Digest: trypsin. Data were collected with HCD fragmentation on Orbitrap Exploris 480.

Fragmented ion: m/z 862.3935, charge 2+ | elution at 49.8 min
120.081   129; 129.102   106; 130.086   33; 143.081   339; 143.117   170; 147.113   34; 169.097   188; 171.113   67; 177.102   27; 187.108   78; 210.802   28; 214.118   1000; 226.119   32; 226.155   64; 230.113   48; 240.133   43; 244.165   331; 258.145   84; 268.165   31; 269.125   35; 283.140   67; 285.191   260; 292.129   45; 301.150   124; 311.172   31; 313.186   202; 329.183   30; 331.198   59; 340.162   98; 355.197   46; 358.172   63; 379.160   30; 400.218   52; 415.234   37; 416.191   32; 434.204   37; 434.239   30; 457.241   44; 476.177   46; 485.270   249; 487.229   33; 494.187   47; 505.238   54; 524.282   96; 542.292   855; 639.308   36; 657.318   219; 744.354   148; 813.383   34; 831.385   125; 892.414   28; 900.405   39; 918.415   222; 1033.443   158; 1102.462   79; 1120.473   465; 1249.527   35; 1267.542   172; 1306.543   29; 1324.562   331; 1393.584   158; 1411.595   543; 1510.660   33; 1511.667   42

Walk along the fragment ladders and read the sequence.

Precursor m/z 862.3935 at 2+ works out to 1722.772 Da neutral mass.

y series (read from the C-terminus; start 19.018, water plus a proton):
y1 147.113: +128.095 = K
y2 244.165: +97.052 = P
y3 331.198: +87.033 = S
y5 485.270: +154.072 = a gap, perhaps G + P
y6 542.292: +57.022 = G
y7 657.318: +115.026 = possibly D
y8 744.354: +87.036 = S
y9 831.385: +87.031 = S
y10 918.415: +87.030 = S
y11 1033.443: +115.028 = D
y12 1120.473: +87.030 = S
y13 1267.542: +147.069 = F
y14 1324.562: +57.020 = G
y15 1411.595: +87.033 = S
y16 1510.660: +99.065 = V
Taking the last y ion from MH+ leaves 213.12 = a gap, perhaps G + R, or N + V

b-ion series, N-terminus onward, starting at 1.007 (a proton):
b2 143.081: +142.074 = possibly A + A
b3 214.118: +71.037 = A
b4 313.186: +99.068 = V
b5 400.218: +87.032 = S
b6 457.241: +57.023 = G
b? 1393.584: +936.343 = an open gap
The gap from the last b ion to the whole peptide (MH+, less water) is 312.19, which corresponds to possibly R + R

Sequence with mass gaps: <142.074>AVSGFSDSSS<115.026>G<154.072>SPK.

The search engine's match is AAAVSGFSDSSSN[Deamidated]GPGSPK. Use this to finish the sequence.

AA accounts for the 142.074 gap (calc. 142.074).
N[Deamidated] accounts for the 115.026 gap (calc. 115.027).
PG accounts for the 154.072 gap (calc. 154.074).
The whole peptide comes to 1722.770 Da, against 1722.772 measured.

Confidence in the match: 99%
Matched peaks: 120.081 is imm. F; 129.102 is y(1)-H2O; 130.086 is y(1)-NH3; 143.081 is b(2); 143.117 is internal-AV-CO; 147.113 is y(1); 169.097 is internal-VS-H2O; 171.113 is internal-AV; 187.108 is internal-VS; 214.118 is b(3); 226.155 is y(2)-H2O; 240.133 is internal-AVS-H2O; 244.165 is y(2); 258.145 is internal-AVS; 285.191 is a(4); 292.129 is internal-SGF; 313.186 is b(4); 329.183 is internal-AAVS; 331.198 is y(3); 379.160 is internal-SGFS; 400.218 is b(5); 416.191 is y(9)++; 457.241 is b(6); 485.270 is y(5); 524.282 is y(6)-H2O; 542.292 is y(6); 639.308 is y(7)-H2O; 657.318 is y(7); 744.354 is y(8); 831.385 is y(9); 900.405 is y(10)-H2O; 918.415 is y(10); 1033.443 is y(11); 1102.462 is y(12)-H2O; 1120.473 is y(12); 1249.527 is y(13)-H2O; 1267.542 is y(13); 1306.543 is y(14)-H2O; 1324.562 is y(14); 1393.584 is b(16); 1411.595 is y(15); 1510.660 is y(16); 1511.667 is y(16) iso1